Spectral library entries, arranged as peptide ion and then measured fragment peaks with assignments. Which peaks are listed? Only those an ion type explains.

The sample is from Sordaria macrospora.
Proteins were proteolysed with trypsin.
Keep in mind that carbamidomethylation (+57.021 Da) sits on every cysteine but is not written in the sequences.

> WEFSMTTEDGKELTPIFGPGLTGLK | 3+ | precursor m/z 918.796
211.144 7 internal PI
235.107 2 internal FS
288.134 11 a2
316.129 28 b2
317.218 4 y3
418.265 6 y4
463.196 5 b3
532.219 3 b4-18
550.232 3 b4
685.425 21 y7
742.448 38 y8
889.514 52 y9
1002.595 8 y10
1081.649 2 y11-18
1099.646 100 y11
1127.454 2 b9
1138.090 2 y22-17^2+
1200.697 22 y12
1211.625 4 y23-17^2+
1220.150 4 y23^2+
1313.765 4 y13
1441.603 3 b12
1637.714 3 b14-18
1655.714 5 b14
2074.104 11 y20
2205.126 6 y21
2292.165 15 y22
2568.279 7 y24
Confidence: 99%